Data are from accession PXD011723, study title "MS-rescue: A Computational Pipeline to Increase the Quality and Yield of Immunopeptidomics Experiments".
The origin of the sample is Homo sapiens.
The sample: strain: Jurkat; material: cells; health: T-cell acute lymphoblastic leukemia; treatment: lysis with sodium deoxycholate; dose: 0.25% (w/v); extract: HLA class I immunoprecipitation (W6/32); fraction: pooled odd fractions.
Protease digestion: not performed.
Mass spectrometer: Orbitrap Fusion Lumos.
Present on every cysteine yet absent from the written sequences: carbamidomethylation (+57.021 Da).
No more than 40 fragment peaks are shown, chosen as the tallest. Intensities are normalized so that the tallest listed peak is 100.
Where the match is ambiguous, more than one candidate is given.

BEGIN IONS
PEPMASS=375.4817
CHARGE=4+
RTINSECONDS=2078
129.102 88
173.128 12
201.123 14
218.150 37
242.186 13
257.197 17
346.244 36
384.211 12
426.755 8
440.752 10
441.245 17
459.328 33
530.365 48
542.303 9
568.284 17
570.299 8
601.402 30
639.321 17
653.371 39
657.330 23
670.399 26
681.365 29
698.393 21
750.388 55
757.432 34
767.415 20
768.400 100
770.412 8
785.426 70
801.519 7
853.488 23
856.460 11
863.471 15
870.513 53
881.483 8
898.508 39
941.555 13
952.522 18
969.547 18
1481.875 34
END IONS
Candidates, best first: {"KERNGLSLAALKKA": "99%"}
Mods: none | Mass error: -0.9 ppm | Share of listed intensity explained: 68% | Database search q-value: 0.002 | Source protein: Histone H1.5 (H1-5, P16401) | Position in protein: 55-68 | Protein's organism: Homo sapiens | Observed mass: 1497.898 Da | Residues the ladder does not order: K1-L6, K13-A14
Explained peaks:
- 201.123: y2-NH3
- 218.150: y2
- 242.186: int LK
- 257.197: int KK
- 346.244: y3
- 384.211: b7-H2O++
- 440.752: b8-H2O++
- 441.245: b8-NH3++
- 459.328: y4
- 530.365: y5
- 568.284: b5-NH3
- 601.402: y6
- 670.399: a6
- 681.365: b6-NH3
- 698.393: b6
- 757.432: a7
- 767.415: b7-H2O
- 768.400: b7-NH3
- 785.426: b7
- 801.519: y8
- 870.513: a8
- 881.483: b8-NH3
- 898.508: b8
- 941.555: a9
- 952.522: b9-NH3
- 969.547: b9